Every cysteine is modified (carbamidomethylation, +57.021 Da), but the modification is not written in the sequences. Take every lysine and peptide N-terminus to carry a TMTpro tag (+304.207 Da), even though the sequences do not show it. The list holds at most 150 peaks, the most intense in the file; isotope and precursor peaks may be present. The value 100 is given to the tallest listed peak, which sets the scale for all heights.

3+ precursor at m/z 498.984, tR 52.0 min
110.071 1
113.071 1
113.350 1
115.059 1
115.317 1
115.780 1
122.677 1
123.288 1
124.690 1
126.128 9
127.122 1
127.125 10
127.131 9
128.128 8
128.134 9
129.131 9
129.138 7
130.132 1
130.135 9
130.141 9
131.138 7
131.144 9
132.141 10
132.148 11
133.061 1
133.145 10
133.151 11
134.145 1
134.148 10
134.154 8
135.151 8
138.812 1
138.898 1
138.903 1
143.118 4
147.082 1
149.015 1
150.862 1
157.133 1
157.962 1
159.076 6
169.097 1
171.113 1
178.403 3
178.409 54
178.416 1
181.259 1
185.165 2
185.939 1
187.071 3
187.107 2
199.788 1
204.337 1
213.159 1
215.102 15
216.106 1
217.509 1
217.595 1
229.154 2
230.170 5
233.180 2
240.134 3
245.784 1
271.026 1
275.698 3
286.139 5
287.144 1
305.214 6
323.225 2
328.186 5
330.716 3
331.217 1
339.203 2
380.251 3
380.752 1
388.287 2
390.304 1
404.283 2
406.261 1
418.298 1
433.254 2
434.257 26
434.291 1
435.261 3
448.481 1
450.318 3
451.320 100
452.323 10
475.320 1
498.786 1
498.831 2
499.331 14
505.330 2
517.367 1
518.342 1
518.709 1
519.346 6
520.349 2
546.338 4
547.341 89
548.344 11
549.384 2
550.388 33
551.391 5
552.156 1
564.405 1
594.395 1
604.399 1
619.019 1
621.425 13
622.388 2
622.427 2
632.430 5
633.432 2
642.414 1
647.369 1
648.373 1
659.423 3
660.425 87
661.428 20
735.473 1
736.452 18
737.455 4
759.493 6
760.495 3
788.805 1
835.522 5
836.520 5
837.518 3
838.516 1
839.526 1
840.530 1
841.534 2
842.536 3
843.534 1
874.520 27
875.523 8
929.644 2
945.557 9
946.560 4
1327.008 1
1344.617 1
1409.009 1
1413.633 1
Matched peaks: 126.128 [reporter ion]; 127.122 [reporter ion]; 127.125 [reporter ion]; 127.131 [reporter ion]; 128.128 [reporter ion]; 128.134 [reporter ion]; 129.131 [reporter ion]; 129.138 [reporter ion]; 130.132 [reporter ion]; 130.135 [reporter ion]; 130.141 [reporter ion]; 131.138 [reporter ion]; 131.144 [reporter ion]; 132.141 [reporter ion]; 132.148 [reporter ion]; 133.145 [reporter ion]; 133.151 [reporter ion]; 134.145 [reporter ion]; 134.148 [reporter ion]; 134.154 [reporter ion]; 135.151 [reporter ion]; 143.118 [int. AV-CO]; 159.076 [int. DA-CO]; 171.113 [int. AV]; 185.165 [int. IV-CO]; 187.071 [int. DA]; 187.107 [int. VD-CO]; 213.159 [int. IV]; 215.102 [int. VD]; 216.106 [int. VD 13C]; 275.698 [y2^2+]; 286.139 [int. VDA]; 287.144 [int. VDA 13C]; 305.214 [cleaved tag]; 328.186 [int. IVD]; 406.261 [a1]; 434.257 [b1]; 434.291 [y1-NH3]; 435.261 [b1 13C]; 451.320 [y1]; 452.323 [y1 13C]; 519.346 [a2]; 520.349 [a2 13C]; 547.341 [b2]; 548.344 [b2 13C]; 550.388 [y2]; 551.391 [y2 13C]; 604.399 [y3-NH3]; 621.425 [y3]; 622.427 [y3 13C]; 632.430 [a3]; 633.432 [a3 13C]; 642.414 [b3-H2O]; 660.425 [b3]; 661.428 [b3 13C]; 736.452 [y4]; 737.455 [y4 13C]; 759.493 [b4]; 760.495 [b4 13C]; 835.522 [y5]; 874.520 [b5]; 875.523 [b5 13C]; 945.557 [b6]; 946.560 [b6 13C]
Ranked matches:
  EIIVDAVK, 99%
Modifications: only the fixed ones
Theoretical neutral mass: 1493.9314 Da
Share of listed intensity explained: 80%
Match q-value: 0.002
Protein: Ribonucleoside-diphosphate reductase subunit M2 B (RRM2B, Q7LG56)
Location: 253-260
Organism: Homo sapiens
Observed mass: 1493.930 Da
Order not fixed by the main ion series: none

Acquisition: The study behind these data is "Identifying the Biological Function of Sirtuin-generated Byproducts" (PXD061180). Organism of origin: Homo sapiens. Conditions of this sample: strain: HCT116; material: cell lysate; extract: soluble fraction after 48-58 °C heat gradient; multiplexed treatments: water control, O-acetyl-ADP-ribose, ADP-ribose, nicotinamide, NAD, AMP (1 mM each). Protease for the digest: trypsin. Spectra from Orbitrap Fusion Lumos, fragmentation method HCD.